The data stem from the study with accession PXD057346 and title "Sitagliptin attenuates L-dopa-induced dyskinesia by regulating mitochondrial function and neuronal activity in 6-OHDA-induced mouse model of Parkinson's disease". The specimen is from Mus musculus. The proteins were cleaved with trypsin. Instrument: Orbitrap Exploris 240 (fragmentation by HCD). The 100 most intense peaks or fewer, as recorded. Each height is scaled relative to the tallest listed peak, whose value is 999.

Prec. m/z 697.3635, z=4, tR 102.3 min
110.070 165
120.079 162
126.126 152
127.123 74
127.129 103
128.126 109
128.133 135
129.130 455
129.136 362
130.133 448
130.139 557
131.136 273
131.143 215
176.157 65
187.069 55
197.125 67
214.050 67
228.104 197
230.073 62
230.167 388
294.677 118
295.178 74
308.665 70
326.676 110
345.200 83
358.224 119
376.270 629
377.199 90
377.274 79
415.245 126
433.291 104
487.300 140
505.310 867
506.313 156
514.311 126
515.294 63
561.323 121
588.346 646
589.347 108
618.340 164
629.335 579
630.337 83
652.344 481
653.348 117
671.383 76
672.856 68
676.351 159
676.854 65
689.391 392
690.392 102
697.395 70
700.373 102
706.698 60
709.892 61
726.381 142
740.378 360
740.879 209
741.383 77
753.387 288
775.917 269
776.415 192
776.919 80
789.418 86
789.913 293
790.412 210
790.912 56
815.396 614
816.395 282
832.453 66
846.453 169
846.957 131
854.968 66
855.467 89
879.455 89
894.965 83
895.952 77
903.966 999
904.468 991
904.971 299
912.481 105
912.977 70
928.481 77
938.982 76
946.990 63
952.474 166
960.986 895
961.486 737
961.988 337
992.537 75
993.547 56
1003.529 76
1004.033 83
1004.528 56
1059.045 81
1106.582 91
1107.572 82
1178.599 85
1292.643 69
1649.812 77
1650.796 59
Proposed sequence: unidentified
Measured neutral mass: 2785.425 Da